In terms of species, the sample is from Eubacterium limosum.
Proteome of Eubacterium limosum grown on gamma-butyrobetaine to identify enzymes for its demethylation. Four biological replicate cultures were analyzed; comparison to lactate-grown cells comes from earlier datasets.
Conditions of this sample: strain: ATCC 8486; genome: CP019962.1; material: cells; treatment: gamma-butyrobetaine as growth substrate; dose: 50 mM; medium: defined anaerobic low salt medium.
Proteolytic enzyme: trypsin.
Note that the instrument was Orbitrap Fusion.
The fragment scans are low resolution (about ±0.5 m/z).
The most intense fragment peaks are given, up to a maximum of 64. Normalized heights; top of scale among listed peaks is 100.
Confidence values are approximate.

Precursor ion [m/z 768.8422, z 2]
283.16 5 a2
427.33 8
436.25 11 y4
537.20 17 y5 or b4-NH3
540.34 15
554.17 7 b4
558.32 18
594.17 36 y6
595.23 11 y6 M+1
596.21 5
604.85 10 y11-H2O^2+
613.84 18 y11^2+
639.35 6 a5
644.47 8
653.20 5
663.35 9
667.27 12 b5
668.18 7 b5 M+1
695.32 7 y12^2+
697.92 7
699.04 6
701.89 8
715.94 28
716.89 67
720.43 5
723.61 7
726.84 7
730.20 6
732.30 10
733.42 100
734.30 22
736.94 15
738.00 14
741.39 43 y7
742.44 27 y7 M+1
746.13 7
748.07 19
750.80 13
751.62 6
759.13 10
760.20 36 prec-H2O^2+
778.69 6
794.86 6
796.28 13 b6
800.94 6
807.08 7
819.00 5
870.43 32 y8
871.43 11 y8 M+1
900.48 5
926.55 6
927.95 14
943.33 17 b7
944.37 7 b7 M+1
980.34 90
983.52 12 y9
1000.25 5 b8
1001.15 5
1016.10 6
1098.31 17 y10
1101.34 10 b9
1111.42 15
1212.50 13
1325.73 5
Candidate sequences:
1) FYQDLEFGTGGM[Oxidation]R (99%)
Elemental formula: C68H97N17O22S
Explained intensity: 38%
Bond coverage: 9 of 12
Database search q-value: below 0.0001